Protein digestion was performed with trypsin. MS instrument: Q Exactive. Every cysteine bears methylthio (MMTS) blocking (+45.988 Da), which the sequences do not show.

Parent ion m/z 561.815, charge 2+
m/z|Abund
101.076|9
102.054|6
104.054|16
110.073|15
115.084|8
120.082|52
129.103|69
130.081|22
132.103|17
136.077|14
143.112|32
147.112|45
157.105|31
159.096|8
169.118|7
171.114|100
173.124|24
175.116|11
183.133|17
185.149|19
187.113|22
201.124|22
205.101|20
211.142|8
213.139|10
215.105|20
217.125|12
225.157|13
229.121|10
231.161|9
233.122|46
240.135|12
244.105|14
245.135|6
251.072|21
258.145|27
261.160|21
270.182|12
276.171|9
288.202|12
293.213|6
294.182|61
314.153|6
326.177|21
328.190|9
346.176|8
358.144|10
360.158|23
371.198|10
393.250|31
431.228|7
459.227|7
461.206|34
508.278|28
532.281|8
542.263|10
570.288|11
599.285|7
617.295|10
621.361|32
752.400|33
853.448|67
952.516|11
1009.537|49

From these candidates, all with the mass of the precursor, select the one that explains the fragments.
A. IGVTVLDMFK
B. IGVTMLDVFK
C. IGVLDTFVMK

Candidate B. b and y ions matched: 8 for A, 11 for B and 6 for C.

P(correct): 0.99
Identified fragments: y1 147.112, y2 294.182, y3 393.250, y4 508.278, y5 621.361, y6 752.400, y7 853.448, y8 952.516, y9 1009.537, b2 171.114, b3 270.182, y1-H2O 129.103, y2-H2O 276.171, int(GVT-H2O) 240.135, int(GVT) 258.145, int(MLD) 360.158, int(MLDV) 459.227, int(TMLD) 461.206, immonium M 104.054, immonium F 120.082